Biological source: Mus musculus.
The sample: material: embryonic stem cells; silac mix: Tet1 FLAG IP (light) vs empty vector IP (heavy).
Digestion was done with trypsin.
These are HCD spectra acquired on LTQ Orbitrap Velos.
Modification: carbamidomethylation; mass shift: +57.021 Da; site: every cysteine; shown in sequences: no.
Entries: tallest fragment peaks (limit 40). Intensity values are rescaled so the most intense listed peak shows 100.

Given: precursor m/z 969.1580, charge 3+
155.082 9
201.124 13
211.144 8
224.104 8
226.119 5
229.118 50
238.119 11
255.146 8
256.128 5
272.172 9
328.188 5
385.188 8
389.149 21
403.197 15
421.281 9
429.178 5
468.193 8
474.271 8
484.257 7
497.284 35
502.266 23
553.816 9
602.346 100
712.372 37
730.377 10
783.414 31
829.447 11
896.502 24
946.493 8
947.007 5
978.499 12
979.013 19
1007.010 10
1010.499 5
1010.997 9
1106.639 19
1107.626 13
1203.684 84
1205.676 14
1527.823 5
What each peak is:
  602.346 y11++
  1203.684 y11+
  229.118 b2+
  712.372 y6+
  497.284 y4+
  783.414 y7+
  896.502 y8+
  502.266 internal PGTFV
  389.149 internal M[+15.9949]PSG
  1106.639 y10+
  403.197 internal PGTF
  201.124 a2+
  978.499 y19-CH4SO++
  238.119 internal PGT-H2O
  829.447 b8+
  730.377 b7+
  155.082 internal PG
  272.172 y2+
  421.281 internal PPLL
  553.816 y10++
  1010.997 y19++ 13C
  211.144 internal PL
  255.146 y2-NH3+
  256.128 internal PGT
  328.188 b3+
  1010.499 y19++
  429.178 internal PPSM[+15.9949]
  226.119 internal QP
  1527.823 y15-CH4SO+
Sequences that fit:
1. VEVPGTFVGPPSM[+15.9949]PSGM[+15.9949]PPLLASQPQPR - 90%
Monoisotopic mass: 2904.4514 Da | Mass error: +0.3 ppm | Intensity explained: 85% | Backbone bonds with an ion: 12 of 27